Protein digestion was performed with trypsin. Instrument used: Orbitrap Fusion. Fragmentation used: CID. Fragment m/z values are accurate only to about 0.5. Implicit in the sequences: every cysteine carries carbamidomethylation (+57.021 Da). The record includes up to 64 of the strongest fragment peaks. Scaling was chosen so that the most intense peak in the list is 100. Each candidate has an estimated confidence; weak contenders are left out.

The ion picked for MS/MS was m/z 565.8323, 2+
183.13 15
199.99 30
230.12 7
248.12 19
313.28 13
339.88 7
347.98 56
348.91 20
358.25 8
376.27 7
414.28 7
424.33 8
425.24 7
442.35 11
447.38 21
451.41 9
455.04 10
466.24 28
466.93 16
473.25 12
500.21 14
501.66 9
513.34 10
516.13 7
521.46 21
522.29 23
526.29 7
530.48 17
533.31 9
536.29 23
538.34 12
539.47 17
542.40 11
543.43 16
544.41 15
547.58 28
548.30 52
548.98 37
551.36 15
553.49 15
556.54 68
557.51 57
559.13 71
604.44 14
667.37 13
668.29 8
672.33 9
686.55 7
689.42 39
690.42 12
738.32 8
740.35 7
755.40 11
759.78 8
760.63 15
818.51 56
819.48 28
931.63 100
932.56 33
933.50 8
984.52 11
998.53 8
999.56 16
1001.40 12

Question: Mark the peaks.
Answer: 248.12 (y2 +TK) | 376.27 (y3 +K) | 447.38 (y4 +A) | 689.42 (y6 +EI) | 818.51 (y7 +E) | 931.63 (y8 +L) | 530.48 (y9++ +Q) | 199.99 (b2 +AQ) | 313.28 (b3 +L) | 442.35 (b4 +E) | 755.40 (b7 +EIA) | 984.52 (b9 +KT) | 230.12 (y2-H2O) | 358.25 (y3-H2O) | 542.40 (y5-H2O) | 183.13 (b2-NH3) | 424.33 (b4-H2O) | 667.37 (b6-NH3) | 738.32 (b7-NH3) | 414.28 (a4) | 556.54 (p-H2O++) | 690.42 (y6 M+1) | 819.48 (y7 M+1) | 932.56 (y8 M+1)

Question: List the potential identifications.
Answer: AQLEEIAKTK
Match confidence: confident, 99%

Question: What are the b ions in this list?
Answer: b2, b3, b4, b7 and b9.

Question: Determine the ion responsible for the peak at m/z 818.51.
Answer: The identity of the m/z 818.51 peak is y7: the last 7 residues (EEIAKTK), charge 1+.

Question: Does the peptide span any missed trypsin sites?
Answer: Missed cleavages: 1; C-terminal to K8.

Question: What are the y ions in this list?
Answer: y2, y3, y4, y6, y7, y8 and y9.